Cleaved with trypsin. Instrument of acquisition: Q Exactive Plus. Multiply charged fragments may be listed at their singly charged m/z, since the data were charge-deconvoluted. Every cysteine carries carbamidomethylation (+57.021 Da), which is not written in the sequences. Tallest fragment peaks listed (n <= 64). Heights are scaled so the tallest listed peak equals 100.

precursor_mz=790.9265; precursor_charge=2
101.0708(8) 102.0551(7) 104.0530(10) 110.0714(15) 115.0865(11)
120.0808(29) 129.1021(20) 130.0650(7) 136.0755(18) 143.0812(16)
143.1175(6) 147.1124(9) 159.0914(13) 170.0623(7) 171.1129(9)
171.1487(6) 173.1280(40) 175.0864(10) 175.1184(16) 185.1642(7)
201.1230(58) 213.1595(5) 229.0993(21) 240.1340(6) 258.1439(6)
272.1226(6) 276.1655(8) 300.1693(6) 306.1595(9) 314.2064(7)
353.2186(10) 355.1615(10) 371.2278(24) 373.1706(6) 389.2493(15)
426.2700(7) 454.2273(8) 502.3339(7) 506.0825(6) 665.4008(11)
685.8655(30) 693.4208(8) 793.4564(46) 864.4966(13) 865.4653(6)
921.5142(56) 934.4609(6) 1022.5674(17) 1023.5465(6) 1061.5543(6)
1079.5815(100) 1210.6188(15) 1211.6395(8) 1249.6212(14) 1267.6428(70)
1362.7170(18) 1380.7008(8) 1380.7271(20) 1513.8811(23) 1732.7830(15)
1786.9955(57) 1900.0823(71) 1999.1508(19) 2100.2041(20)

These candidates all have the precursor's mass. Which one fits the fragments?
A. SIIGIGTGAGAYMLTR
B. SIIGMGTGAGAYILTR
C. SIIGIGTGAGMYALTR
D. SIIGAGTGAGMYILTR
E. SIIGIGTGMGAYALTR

B
Series b and y, matched ions: 10 for A, 16 for B, 9 for C, 11 for D and 9 for E.

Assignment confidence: high, 99%
Peaks accounted for: 1079.5815 y11 | 1267.6428 y13 | 201.1230 b2 | 921.5142 y9 | 793.4564 y7 | 173.1280 a2 | 371.2278 b4 | 1380.7271 y14 | 1362.7170 y14-H2O | 136.0755 Y immonium | 1022.5674 y10 | 175.1184 y1 | 1210.6188 y12 | 389.2493 y3 | 1249.6212 y13-H2O | 864.4966 y8 | 665.4008 y5 | 353.2186 b4-H2O | 104.0530 M immonium | 171.1129 internal IG | 276.1655 y2 | 502.3339 y4 | 314.2064 b3 | 143.1175 internal IG-CO